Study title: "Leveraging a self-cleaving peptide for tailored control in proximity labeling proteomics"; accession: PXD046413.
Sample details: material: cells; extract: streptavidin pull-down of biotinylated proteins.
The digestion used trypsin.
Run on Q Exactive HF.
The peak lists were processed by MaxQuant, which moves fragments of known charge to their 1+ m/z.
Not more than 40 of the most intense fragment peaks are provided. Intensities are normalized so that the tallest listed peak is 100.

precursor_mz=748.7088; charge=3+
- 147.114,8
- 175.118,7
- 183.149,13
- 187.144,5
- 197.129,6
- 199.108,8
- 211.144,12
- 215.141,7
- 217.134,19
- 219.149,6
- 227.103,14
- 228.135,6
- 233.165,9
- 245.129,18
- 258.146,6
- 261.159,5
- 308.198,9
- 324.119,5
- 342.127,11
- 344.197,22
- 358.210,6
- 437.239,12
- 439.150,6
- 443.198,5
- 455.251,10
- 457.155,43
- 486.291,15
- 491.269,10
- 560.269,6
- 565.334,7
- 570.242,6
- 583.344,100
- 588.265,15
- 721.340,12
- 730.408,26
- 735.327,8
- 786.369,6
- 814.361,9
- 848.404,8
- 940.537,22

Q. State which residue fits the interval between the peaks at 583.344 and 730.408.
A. Observed difference: 147.064. Matching residue: phenylalanine (F). Residue mass: 147.068.

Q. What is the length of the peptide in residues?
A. 19 residues in total.

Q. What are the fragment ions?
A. y1 (147.114), y4 (486.291), y5 (583.344), y6 (730.408), y8 (940.537), b3 (342.127), b5 (588.265), b6 (735.327), b7 (848.404), y2-H2O (258.146), y5-H2O (565.334), b3-H2O (324.119), b5-H2O (570.242), a5 (560.269), int(IP-CO) (183.149), int(PE-CO) (199.108), int(IP) (211.144), int(PF-CO) (217.134), int(PE) (227.103), int(FI-CO) (233.165), int(PF) (245.129), int(FI) (261.159), int(PFV) (344.197), int(FIP) (358.210), int(PPIE) (437.239), int(PEDD) (457.155)

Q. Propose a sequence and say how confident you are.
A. EDPFVFIPEDDPLFPPIEK (firm, 99%)